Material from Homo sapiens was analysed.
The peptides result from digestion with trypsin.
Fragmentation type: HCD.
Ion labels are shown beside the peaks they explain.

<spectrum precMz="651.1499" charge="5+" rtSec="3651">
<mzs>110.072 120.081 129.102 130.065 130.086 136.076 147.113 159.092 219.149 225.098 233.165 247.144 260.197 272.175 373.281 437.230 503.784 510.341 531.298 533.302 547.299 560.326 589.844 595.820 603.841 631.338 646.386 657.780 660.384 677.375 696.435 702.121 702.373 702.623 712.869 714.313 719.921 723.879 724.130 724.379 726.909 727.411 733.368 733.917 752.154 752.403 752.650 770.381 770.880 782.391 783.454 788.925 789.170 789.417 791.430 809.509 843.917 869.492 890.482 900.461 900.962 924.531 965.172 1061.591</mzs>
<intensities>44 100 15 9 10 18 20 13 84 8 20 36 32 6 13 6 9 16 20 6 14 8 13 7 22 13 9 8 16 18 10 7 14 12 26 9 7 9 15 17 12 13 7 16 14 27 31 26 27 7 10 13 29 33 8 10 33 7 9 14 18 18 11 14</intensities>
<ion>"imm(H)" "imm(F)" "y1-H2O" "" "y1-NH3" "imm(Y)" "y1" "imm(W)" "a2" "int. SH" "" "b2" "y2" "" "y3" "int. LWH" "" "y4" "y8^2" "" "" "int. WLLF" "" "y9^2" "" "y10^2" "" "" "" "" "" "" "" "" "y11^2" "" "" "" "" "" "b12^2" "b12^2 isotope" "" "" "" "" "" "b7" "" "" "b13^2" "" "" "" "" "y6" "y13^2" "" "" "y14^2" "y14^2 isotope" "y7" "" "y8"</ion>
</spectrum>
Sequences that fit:
1. VFLSHADRKVWLLFDYAEHDLWHIIK (confident)
Elemental formula: C157H227N39O37
Explained intensity: 57%
Bond coverage: 14 of 25
Source protein: Cyclin-dependent kinase 8 (CDK8, P49336)
Protein's organism: Homo sapiens
Precursor neutral mass: 3250.713 Da
Stretches of unproven order: V1-F2, L3-D7, R8-L12, F14-D15, L21-W22